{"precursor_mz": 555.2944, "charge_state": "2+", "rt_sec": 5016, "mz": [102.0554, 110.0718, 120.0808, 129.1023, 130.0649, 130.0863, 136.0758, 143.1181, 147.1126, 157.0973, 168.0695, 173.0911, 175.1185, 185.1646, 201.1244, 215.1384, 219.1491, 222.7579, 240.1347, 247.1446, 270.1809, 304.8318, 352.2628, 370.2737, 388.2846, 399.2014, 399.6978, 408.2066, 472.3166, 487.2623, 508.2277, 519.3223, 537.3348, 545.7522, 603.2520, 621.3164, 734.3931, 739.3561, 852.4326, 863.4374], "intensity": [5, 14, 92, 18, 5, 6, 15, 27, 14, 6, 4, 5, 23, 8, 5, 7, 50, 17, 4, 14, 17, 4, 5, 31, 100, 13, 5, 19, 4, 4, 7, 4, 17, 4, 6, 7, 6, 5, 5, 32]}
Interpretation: FVELLM[+15.9949]WR (secure, 99%)
Modifications: oxidation on M6; Monoisotopic mass: 1108.5739 Da; Precursor error: +0.3 ppm; Share of listed intensity explained: 37%; Bond coverage: 5 of 7; Organism: Homo sapiens; Precursor neutral mass: 1108.574 Da; Residues whose order the peaks leave open: F1-V2, M6-W7
Fragment assignments: imm E = 102.0554, imm F = 120.0808, y(1) = 175.1185, a(2) = 219.1491, b(2) = 247.1446, y(3) = 508.2277, y(4) = 621.3164, y(5) = 734.3931, y(6) = 863.4374

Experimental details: Sample species: Homo sapiens. Recorded for this sample: material: liver tissue; method: LC-MS/MS, Q Exactive HF. Protein cleavage by trypsin. Ion dissociation was performed by HCD.